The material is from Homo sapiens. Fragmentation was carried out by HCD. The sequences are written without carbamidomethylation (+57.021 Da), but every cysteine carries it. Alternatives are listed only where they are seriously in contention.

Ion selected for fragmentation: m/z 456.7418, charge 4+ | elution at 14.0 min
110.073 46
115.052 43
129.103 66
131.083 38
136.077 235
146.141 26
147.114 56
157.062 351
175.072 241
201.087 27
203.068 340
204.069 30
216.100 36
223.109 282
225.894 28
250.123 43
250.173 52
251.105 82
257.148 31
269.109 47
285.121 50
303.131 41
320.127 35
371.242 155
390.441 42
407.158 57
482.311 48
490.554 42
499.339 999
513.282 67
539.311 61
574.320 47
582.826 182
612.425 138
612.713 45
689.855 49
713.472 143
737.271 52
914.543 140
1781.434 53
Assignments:
mz,ion
129.103,y1-H2O
136.077,Imm-Y
147.114,y1
175.072,SD-CO internal
203.068,SD internal
204.069,SD internal 13C
216.100,b2
223.109,SY-CO internal
250.173,y4^2+
251.105,SY internal
285.121,SNT-H2O internal
303.131,SNT internal
482.311,y4-NH3
499.339,y4
539.311,y9^2+
582.826,y10^2+
612.425,y5
713.472,y6
914.543,y8
Rank 1: QSKLSDSYSNTLPVRK selected as M+1, probability 70%; else Q(deam)SKLSDSYSNTLPVRK, probability 20%
Species: Homo sapiens